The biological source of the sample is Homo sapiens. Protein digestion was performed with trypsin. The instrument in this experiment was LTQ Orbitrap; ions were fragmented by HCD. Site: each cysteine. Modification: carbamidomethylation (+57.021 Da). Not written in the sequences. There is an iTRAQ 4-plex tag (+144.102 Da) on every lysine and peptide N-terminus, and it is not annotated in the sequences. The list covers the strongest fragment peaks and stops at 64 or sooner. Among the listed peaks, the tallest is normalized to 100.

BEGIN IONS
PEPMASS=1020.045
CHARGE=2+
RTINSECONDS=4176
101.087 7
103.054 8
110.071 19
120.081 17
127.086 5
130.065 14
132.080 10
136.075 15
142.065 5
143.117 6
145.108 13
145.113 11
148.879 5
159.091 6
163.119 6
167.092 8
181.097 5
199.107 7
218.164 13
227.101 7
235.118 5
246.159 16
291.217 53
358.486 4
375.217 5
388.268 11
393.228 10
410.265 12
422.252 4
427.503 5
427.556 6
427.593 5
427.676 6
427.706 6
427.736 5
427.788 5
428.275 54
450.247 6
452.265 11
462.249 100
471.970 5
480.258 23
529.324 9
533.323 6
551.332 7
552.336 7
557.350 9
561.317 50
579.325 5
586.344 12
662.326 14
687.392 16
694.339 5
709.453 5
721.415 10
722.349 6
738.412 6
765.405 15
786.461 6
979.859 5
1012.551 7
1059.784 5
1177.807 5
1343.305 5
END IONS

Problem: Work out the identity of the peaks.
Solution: 110.071 (H immonium), 120.081 (F immonium), 136.075 (Y immonium), 159.091 (W immonium), 199.107 (int(PE-28)), 218.164 (a1), 227.101 (int(PE)), 246.159 (b1), 291.217 (y1), 375.217 (b2-18), 393.228 (b2), 410.265 (y2-18), 428.275 (y2), 452.265 (a3), 462.249 (b3-18), 480.258 (b3), 529.324 (y3), 551.332 (a4), 561.317 (b4-18), 579.325 (b4), 586.344 (y4), 687.392 (y5), 765.405 (b5), 786.461 (y6), 1012.551 (y8)

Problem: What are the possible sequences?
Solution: TFSVWYVPEVTGTHK
Match confidence: 99%